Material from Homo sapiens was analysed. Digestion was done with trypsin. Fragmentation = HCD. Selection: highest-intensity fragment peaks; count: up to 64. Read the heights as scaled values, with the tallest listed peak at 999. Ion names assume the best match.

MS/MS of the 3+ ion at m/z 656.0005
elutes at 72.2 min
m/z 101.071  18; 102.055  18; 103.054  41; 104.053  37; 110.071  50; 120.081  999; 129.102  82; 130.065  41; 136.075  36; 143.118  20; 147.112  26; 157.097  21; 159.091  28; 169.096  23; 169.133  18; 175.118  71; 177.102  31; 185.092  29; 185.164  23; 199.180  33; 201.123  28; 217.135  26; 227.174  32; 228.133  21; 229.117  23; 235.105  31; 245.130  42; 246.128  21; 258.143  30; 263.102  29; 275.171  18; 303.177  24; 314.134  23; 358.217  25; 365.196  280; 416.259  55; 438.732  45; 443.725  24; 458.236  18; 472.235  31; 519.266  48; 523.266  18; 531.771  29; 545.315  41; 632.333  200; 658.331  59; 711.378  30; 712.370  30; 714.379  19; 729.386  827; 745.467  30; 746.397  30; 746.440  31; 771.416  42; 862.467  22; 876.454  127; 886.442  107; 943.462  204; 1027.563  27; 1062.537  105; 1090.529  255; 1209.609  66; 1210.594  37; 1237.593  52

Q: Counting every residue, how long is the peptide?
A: A total of 16 residues.

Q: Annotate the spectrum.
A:
175.118  y1 +R
303.177  y2 +Q
416.259  y3 +L
632.333  y5 +SE
729.386  y6 +P
365.196  y6^2
876.454  y7 +F
438.732  y7^2
711.378  y12^2
658.331  b5
771.416  b6 +L
886.442  b7 +D
443.725  b7^2
943.462  b8 +G
472.235  b8^2
1090.529  b9 +F
1237.593  b10 +F
1062.537  y9-H2O
531.771  y9-H2O^2
246.128  a2
1209.609  a10
157.097  internal PS-CO
185.092  internal PS
199.180  internal IL-CO
201.123  internal DI-CO
217.135  internal FP-CO
227.174  internal IL
229.117  internal DI
245.130  internal FP
314.134  internal PSE
101.071  Imm-Q
102.055  Imm-E
120.081  Imm-F

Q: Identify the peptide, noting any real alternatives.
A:
  C(cam)LRDILDGFFPSELQR (0.99)

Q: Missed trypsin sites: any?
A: Total missed: 1 (after R3).

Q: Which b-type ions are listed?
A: b5, b6, b7, b8, b9 and b10.